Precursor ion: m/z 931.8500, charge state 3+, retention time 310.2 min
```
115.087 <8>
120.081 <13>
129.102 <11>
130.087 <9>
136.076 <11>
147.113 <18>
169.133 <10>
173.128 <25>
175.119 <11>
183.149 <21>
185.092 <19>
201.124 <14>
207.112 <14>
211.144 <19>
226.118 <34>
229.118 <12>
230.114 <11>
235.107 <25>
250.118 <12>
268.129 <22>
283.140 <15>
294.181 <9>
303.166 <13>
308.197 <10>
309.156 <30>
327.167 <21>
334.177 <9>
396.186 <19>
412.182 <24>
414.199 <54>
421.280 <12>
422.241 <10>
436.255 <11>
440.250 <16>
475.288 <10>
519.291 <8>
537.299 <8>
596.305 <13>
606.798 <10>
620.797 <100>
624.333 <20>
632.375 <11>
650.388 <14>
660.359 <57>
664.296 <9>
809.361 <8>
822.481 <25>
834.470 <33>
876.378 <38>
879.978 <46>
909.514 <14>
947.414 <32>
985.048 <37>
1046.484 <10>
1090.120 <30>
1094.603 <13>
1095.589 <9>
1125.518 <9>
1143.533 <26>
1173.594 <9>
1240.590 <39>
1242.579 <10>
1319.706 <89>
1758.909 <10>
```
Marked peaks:
129.102 → y1-H2O
130.087 → y1-NH3
147.113 → y1
173.128 → a2
201.124 → b2
283.140 → PQG internal
308.197 → PLP internal
309.156 → TQP-H2O internal
327.167 → TQP internal
414.199 → PSTQ internal
421.280 → PLPL internal
436.255 → QPLP internal
440.250 → TQPL internal
475.288 → y4
519.291 → y9++
596.305 → b6-H2O
624.333 → PSTQPL internal
650.388 → PLPQTL internal
660.359 → y12++
822.481 → y7
879.978 → y16++
909.514 → y8
985.048 → y18++
1090.120 → y20++
1094.603 → y10
1319.706 → y12
Likeliest peptide: SLPSTQPLPLPQTLPQGQSPHLTQVK picked at isotope +1 (prob. 90%)
Mods: none; Formula: C125H206N34O38; Intensity explained: 47%; Protein match: Spermatogenesis-associated protein 31D1 (SPATA31D1, Q6ZQQ2); Residues whose order the peaks leave open: S1-L2, P3-Q6, P7-L8, P9-L10, P11-L14, P15-Q16, P20-L22, T23-V25

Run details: Organism of origin: Homo sapiens. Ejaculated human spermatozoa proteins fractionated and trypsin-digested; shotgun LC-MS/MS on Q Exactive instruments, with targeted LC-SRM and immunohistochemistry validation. Conditions of this sample: material: ejaculated spermatozoa. Fragmentation method: HCD.